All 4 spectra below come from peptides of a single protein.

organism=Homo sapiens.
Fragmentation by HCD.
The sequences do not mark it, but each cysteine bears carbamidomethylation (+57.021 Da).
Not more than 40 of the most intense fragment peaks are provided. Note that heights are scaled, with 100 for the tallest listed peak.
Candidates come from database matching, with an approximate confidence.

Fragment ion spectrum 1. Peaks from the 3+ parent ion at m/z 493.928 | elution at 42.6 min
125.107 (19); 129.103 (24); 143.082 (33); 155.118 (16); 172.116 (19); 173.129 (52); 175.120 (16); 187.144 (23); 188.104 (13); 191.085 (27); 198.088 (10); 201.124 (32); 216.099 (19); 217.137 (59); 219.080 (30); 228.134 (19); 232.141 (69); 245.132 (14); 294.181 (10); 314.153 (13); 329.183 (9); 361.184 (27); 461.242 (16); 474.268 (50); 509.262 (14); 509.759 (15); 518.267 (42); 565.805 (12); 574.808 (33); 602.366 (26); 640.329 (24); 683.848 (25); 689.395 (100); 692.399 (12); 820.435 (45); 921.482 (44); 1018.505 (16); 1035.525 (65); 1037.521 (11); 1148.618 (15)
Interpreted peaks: 173.129 is a2 | 188.104 is int NT-CO | 191.085 is int SM-CO | 198.088 is int NT-H2O | 201.124 is b2 | 216.099 is int NT | 217.137 is int MI-CO | 219.080 is int SM | 228.134 is int IN | 245.132 is int MI | 314.153 is b3-H2O | 329.183 is int INT | 361.184 is y3 | 461.242 is y8++ | 474.268 is y4 | 509.262 is y9-H2O++ | 509.759 is y9-H2O++ 13C | 518.267 is y9++ | 565.805 is y10-H2O++ | 574.808 is y10++ | 602.366 is y5 | 640.329 is y11++ | 683.848 is y12++ | 689.395 is y6 | 820.435 is y7 | 921.482 is y8 | 1018.505 is y9-NH3 | 1035.525 is y9 | 1148.618 is y10
ID: LSMINTMSKIRGQ(+0.98)
ID confidence: confident
Runners-up: none close

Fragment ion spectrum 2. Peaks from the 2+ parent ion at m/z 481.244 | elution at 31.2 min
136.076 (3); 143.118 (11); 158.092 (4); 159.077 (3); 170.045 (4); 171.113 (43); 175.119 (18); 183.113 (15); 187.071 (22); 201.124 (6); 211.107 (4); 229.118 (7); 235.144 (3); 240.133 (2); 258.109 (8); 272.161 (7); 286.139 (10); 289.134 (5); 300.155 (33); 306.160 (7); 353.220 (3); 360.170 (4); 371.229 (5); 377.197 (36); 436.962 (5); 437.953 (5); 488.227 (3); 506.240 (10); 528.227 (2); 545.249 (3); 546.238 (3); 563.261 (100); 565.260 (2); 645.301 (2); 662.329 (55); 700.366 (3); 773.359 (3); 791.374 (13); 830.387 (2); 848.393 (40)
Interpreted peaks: 143.118 is a2 | 158.092 is y1-NH3 | 159.077 is int GE-CO | 171.113 is b2 | 175.119 is y1 | 187.071 is int GE | 201.124 is int EV-CO | 211.107 is int EV-H2O | 229.118 is int EV | 258.109 is int GEA | 272.161 is a3 | 286.139 is int GEV | 289.134 is y2-NH3 | 300.155 is b3 | 306.160 is y2 | 360.170 is y3-NH3 | 377.197 is y3 | 488.227 is y4-H2O | 506.240 is y4 | 545.249 is y5-H2O | 546.238 is y5-NH3 | 563.261 is y5 | 645.301 is y6-NH3 | 662.329 is y6 | 773.359 is y7-H2O | 791.374 is y7 | 830.387 is y8-H2O | 848.393 is y8
ID: LGEVGEAMR
ID confidence: confident
Runners-up: none close

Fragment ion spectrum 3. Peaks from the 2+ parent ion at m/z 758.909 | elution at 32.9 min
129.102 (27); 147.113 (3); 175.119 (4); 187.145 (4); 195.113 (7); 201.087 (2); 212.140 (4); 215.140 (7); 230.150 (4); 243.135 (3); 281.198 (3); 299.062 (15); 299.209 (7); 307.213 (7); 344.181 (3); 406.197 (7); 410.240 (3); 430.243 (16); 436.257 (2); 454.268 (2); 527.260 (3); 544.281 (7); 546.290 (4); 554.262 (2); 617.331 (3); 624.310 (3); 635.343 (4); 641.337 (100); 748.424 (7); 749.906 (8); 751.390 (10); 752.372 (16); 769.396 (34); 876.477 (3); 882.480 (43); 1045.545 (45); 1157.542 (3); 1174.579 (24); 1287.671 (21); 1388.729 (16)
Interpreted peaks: 175.119 is y1 | 187.145 is int TI-CO | 212.140 is b2-H2O | 215.140 is int TI | 230.150 is b2 | 243.135 is int IE | 344.181 is int TIE | 406.197 is int IEY | 430.243 is y4 | 454.268 is b4-H2O | 527.260 is y5-NH3 | 544.281 is y5 | 617.331 is b5-H2O | 624.310 is y6-NH3 | 635.343 is b5 | 641.337 is y6 | 748.424 is b6 | 749.906 is p-H2O++ | 751.390 is y7-H2O | 752.372 is y7-NH3 | 769.396 is y7 | 876.477 is b7 | 882.480 is y8 | 1045.545 is y9 | 1174.579 is y10 | 1287.671 is y11 | 1388.729 is y12
ID: KTIEYLQPNPASR
ID confidence: confident
Runners-up: none close

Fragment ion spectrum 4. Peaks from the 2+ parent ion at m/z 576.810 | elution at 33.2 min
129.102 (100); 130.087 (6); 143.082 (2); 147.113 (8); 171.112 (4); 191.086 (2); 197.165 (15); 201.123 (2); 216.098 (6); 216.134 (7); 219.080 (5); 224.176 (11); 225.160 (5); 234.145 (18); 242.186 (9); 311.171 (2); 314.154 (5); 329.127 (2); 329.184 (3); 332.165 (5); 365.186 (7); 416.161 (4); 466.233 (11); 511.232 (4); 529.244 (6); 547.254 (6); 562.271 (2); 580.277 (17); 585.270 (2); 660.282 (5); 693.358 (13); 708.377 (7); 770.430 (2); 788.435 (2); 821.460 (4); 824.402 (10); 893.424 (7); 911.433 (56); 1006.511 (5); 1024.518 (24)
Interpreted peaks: 129.102 is y1-H2O | 130.087 is y1-NH3 | 147.113 is y1 | 191.086 is int SM-CO | 201.123 is int LS | 216.098 is int NT | 216.134 is y2-H2O | 219.080 is int SM | 224.176 is b2-H2O | 225.160 is b2-NH3 | 234.145 is y2 | 242.186 is b2 | 311.171 is int INT-H2O | 314.154 is int LSM-H2O | 329.184 is int INT | 332.165 is int LSM | 365.186 is y3 | 466.233 is y4 | 562.271 is y5-H2O | 580.277 is y5 | 693.358 is y6 | 770.430 is b7-H2O | 788.435 is b7 | 824.402 is y7 | 893.424 is y8-H2O | 911.433 is y8 | 1006.511 is b9 | 1024.518 is y9
ID: KLSMINTMSK
ID confidence: confident
Runners-up: none close

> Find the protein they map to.
Endophilin-A1 (SH3GL2, Q99962).

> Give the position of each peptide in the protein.
KTIEYLQPNPASR (53-65), KLSMINTMSK (67-76), LSMINTMSKIRGQ (68-80), LGEVGEAMR (114-122).

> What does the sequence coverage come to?
Of 352 residues, they cover 36 (10%).